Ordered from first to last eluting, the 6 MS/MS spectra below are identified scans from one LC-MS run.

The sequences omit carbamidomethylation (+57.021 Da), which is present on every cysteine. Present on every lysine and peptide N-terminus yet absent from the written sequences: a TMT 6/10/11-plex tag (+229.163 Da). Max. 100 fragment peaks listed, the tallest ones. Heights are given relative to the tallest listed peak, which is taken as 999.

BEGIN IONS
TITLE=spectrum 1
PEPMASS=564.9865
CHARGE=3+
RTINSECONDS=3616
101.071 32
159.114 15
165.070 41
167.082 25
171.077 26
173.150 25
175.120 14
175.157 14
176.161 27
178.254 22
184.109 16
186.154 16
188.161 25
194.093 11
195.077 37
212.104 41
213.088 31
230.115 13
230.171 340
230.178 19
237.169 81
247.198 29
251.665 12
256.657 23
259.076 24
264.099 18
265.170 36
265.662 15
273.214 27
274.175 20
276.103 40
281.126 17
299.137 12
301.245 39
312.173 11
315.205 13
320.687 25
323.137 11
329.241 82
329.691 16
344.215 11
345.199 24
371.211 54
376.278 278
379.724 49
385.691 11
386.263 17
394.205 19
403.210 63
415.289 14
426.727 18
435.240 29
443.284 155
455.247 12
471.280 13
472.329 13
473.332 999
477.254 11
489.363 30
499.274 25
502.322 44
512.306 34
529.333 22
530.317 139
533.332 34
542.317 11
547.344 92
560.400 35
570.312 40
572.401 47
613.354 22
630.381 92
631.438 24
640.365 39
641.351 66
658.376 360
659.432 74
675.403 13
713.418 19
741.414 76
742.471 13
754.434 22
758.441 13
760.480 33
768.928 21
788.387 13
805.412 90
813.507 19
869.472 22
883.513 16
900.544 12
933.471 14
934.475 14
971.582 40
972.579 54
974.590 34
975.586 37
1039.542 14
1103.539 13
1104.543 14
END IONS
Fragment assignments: imm Q = 101.071 | QT-H2O internal = 212.104 | QT internal = 230.115 | whole tag = 230.171 | y2^2 = 237.169 | QM(ox) internal = 276.103 | a1 = 301.245 | b1 = 329.241 | y1 = 376.278 | a2 = 415.289 | b2 = 443.284 | y2 = 473.332 | a3 = 502.322 | b3-H2O = 512.306 | b3 = 530.317 | y3 = 572.401 | a4 = 630.381 | b4-H2O = 640.365 | b4-NH3 = 641.351 | b4 = 658.376 | y4 = 659.432 | b5-CH4SO = 741.414 | y5-H2O = 742.471 | y5 = 760.480 | b5-NH3 = 788.387 | b5 = 805.412 | b6-CH4SO = 869.472 | b6 = 933.471 | b6 iso1 = 934.475 | y7-CH4SO = 971.582 | b8-H2O = 1103.539 | b8-H2O iso1 = 1104.543
Candidate peptides:
* VNSQM(ox)QTSVPK 0.99
Intensity explained: 67% | Backbone bonds with an ion: 10 of 10 | Species: Desulfitobacterium hafniense

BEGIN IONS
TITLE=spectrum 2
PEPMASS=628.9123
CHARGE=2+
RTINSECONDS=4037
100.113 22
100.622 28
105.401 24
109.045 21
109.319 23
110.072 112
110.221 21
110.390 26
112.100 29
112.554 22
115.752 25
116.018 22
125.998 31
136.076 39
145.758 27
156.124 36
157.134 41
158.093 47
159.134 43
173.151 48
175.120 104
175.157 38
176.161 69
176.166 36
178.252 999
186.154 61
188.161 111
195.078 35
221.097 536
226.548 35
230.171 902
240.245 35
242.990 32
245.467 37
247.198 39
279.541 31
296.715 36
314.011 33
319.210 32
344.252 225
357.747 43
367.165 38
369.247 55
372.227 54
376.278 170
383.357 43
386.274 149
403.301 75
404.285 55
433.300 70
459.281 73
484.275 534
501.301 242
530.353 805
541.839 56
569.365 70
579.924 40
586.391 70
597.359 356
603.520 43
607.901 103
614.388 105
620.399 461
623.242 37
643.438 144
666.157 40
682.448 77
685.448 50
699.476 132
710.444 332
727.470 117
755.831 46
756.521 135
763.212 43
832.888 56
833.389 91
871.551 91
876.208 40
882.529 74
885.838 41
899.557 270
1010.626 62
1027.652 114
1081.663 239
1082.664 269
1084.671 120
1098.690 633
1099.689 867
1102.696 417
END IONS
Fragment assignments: whole tag = 230.171 | y1 = 376.278 | b1 = 386.274 | y2 = 433.300 | b2-NH3 = 484.275 | b2 = 501.301 | y3 = 530.353 | a3 = 586.391 | b3-NH3 = 597.359 | b3 = 614.388 | precursor-NH3^2 = 620.399 | y4 = 643.438 | a4 = 699.476 | b4-NH3 = 710.444 | b4 = 727.470 | y5 = 756.521 | y6 = 871.551
Candidate peptides:
* RDILPGK 0.99
Intensity explained: 39% | Backbone bonds with an ion: 6 of 6 | Species: Desulfitobacterium hafniense

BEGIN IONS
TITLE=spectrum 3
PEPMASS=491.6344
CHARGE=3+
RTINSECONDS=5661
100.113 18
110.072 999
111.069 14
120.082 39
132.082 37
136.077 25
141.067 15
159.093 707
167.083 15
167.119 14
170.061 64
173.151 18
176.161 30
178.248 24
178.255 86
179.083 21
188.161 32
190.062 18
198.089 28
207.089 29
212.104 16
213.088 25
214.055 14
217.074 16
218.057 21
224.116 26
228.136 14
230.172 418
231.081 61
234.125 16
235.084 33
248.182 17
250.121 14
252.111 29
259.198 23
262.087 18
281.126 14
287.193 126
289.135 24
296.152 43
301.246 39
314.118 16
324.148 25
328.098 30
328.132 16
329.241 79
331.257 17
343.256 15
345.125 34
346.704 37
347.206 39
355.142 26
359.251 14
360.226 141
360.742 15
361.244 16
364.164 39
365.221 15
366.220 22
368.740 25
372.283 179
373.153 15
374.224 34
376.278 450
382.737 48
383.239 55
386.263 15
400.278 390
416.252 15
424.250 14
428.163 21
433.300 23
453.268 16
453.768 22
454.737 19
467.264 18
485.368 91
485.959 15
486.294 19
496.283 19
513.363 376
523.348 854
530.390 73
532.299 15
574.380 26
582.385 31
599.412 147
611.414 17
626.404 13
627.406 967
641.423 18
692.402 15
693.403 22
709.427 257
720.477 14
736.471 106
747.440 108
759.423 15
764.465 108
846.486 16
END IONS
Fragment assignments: imm H = 110.072 | imm F = 120.082 | imm W = 159.093 | NH-CO internal = 224.116 | LN internal = 228.136 | whole tag = 230.172 | NH internal = 252.111 | a1 = 259.198 | b1 = 287.193 | HW-CO internal = 296.152 | HW internal = 324.148 | y3-NH3^2 = 346.704 | y1-NH3 = 359.251 | a2 = 372.283 | b5-NH3^2 = 374.224 | y1 = 376.278 | b5^2 = 382.737 | b2 = 400.278 | b6-NH3^2 = 467.264 | a3 = 485.368 | precursor-NH3^3 = 485.959 | precursor-NH3^3 iso1 = 486.294 | b3 = 513.363 | y2 = 523.348 | a4 = 599.412 | b4 = 627.406 | y3-NH3 = 692.402 | y3 = 709.427 | a5 = 736.471 | b5-NH3 = 747.440 | b5 = 764.465 | y4 = 846.486
Candidate peptides:
* GLLNHWFK 0.99
Intensity explained: 78% | Backbone bonds with an ion: 7 of 7 | Species: Desulfitobacterium hafniense

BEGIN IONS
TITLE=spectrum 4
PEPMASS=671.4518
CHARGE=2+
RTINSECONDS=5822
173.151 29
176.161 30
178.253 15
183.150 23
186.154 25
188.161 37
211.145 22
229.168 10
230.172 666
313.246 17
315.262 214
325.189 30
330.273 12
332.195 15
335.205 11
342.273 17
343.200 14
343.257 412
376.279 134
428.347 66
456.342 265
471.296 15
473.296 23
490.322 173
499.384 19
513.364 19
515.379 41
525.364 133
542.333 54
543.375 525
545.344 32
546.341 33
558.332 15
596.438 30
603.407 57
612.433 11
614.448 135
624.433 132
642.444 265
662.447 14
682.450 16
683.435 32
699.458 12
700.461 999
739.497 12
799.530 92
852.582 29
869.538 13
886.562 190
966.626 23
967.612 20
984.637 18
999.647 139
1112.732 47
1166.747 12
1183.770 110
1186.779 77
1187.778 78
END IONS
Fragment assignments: PL-CO internal = 183.150 | PL internal = 211.145 | whole tag = 230.172 | a1 = 315.262 | PLN internal = 325.189 | b1 = 343.257 | y1 = 376.279 | a2 = 428.347 | b2 = 456.342 | y2-NH3 = 473.296 | y2 = 490.322 | a3 = 515.379 | b3-H2O = 525.364 | b3 = 543.375 | y3 = 603.407 | a4 = 614.448 | b4-H2O = 624.433 | b4 = 642.444 | precursor-H2O^2 = 662.447 | y4-H2O = 682.450 | y4-NH3 = 683.435 | y4 = 700.461 | b5 = 739.497 | y5 = 799.530 | b6 = 852.582 | y6-NH3 = 869.538 | y6 = 886.562 | b7 = 966.626 | y7 = 999.647
Candidate peptides:
* LISVPLNK 0.99
Intensity explained: 85% | Backbone bonds with an ion: 7 of 7 | Species: Desulfitobacterium hafniense

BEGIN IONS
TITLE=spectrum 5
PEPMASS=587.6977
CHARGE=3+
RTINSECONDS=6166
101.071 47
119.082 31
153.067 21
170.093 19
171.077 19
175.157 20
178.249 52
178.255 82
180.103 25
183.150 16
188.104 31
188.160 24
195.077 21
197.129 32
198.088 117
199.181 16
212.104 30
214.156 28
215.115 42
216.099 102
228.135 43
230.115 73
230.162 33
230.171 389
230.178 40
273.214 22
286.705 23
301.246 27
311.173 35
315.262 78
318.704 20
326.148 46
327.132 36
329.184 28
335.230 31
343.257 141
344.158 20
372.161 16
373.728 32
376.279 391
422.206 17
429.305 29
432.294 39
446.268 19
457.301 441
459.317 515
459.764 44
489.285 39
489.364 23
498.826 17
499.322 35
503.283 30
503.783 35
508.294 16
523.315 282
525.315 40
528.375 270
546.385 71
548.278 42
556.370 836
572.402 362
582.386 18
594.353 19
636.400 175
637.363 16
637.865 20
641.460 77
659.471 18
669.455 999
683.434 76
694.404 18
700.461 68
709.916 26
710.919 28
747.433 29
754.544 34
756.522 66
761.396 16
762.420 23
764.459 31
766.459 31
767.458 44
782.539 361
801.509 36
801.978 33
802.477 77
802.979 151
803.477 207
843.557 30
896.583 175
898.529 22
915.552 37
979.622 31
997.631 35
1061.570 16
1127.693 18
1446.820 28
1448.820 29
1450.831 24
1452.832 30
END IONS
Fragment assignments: imm Q = 101.071 | NT-CO internal = 188.104 | NT-H2O internal = 198.088 | TQ-H2O internal = 212.104 | NT internal = 216.099 | IN internal = 228.135 | TQ internal = 230.115 | whole tag = 230.171 | y3-CH4SO^2 = 286.705 | INT-H2O internal = 311.173 | a1 = 315.262 | y3^2 = 318.704 | NTQ-H2O internal = 326.148 | INT internal = 329.184 | b1 = 343.257 | NTQ internal = 344.158 | y1 = 376.279 | a2 = 429.305 | b2 = 457.301 | y2-CH4SO = 459.317 | y2 = 523.315 | a3 = 528.375 | b3 = 556.370 | y3-CH4SO = 572.402 | y8-H2O^2 = 594.353 | y3 = 636.400 | a4 = 641.460 | b4 = 669.455 | y4-CH4SO = 700.461 | y10^2 = 709.916 | y4-NH3 = 747.433 | a5 = 754.544 | y4 = 764.459 | b5 = 782.539 | y5-CH4SO = 801.509 | b6 = 896.583 | y6-CH4SO = 915.552 | b7-H2O = 979.622 | b7 = 997.631
Candidate peptides:
* LNVLINTQIM(ox)K 0.99
Intensity explained: 75% | Backbone bonds with an ion: 10 of 10 | Species: Desulfitobacterium hafniense

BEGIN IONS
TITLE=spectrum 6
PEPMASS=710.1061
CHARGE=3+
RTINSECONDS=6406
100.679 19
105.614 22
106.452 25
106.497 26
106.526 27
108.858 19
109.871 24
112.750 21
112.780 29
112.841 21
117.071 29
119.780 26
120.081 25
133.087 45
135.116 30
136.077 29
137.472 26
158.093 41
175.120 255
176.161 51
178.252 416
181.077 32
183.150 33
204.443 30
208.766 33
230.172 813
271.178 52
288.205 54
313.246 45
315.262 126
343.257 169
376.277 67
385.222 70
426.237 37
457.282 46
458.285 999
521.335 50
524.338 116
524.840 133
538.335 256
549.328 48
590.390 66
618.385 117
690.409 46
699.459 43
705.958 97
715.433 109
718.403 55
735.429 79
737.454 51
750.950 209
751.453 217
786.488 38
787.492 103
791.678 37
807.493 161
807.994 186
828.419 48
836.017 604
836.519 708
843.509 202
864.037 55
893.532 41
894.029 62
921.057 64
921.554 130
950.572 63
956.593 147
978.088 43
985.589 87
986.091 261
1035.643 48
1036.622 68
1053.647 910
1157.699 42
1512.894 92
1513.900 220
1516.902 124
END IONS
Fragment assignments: imm Y = 136.077 | y1-NH3 = 158.093 | y1 = 175.120 | whole tag = 230.172 | y2-NH3 = 271.178 | y2 = 288.205 | a1 = 315.262 | b1 = 343.257 | y3-NH3 = 385.222 | PLGSA internal = 426.237 | b2 = 458.285 | YK internal = 521.335 | b5^2 = 538.335 | PYK internal = 618.385 | a4 = 690.409 | y6 = 699.459 | y11^2 = 705.958 | b9^2 = 715.433 | b4 = 718.403 | b10^2 = 750.950 | b10^2 iso1 = 751.453 | y7 = 786.488 | y12^2 = 787.492 | b11^2 = 807.493 | b11^2 iso1 = 807.994 | y13^2 = 836.017 | y13^2 iso1 = 836.519 | y8 = 843.509 | b12^2 = 864.037 | y14^2 = 893.532 | y14^2 iso1 = 894.029 | b13^2 = 921.057 | b13^2 iso1 = 921.554 | y9 = 956.593 | y10-H2O = 1035.643 | y10-NH3 = 1036.622 | y10 = 1053.647
Candidate peptides:
* IDPYKPLGSALLNIR 0.99
Intensity explained: 73% | Backbone bonds with an ion: 14 of 14 | Species: Desulfitobacterium hafniense

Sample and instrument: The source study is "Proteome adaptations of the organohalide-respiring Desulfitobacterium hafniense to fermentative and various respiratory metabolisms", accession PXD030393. Source organism: Desulfitobacterium hafniense DCB-2. Experimental condition: strain: DCB-2; material: cells; extract: OFF-Gel peptide fraction; fraction: 12. The protease used was trypsin. These are HCD spectra acquired on Orbitrap Fusion Lumos.